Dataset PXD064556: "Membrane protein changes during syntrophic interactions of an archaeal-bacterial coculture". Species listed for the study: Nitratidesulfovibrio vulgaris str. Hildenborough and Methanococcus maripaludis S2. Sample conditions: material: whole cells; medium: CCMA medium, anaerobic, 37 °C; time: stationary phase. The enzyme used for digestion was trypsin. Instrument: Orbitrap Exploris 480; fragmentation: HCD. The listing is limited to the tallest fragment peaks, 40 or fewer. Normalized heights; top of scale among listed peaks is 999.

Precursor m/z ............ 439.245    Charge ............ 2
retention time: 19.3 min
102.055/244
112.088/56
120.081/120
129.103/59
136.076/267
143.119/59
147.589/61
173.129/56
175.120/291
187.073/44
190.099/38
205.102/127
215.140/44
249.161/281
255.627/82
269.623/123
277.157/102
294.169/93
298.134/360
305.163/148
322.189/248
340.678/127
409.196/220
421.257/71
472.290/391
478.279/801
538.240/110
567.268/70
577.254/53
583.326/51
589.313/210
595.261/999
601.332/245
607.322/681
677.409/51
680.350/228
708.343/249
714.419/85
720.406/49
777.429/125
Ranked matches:
#1 YLEPSLR - 0.98
Chemical formula: C40H64N10O12
Theoretical neutral mass: 876.4705 Da
Bond coverage: 4 of 6
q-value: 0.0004
Observed mass: 876.475 Da
Marked peaks:
472.290: y4
175.120: y1
249.161: a2
136.076: imm(Y)
601.332: y5
102.055: imm(E)
277.157: b2
714.419: y6
112.088: imm(R-NH3)
583.326: y5-H2O
Probably mixed in: RHDEGLEGVFR/3 at m/z 438.90, with b2 294.169, y2 322.189, b3 409.196, y3 421.257, y4 478.279, b4 538.240, b5 595.261, y5 607.322, b6 708.343, y6 720.406, y7 777.429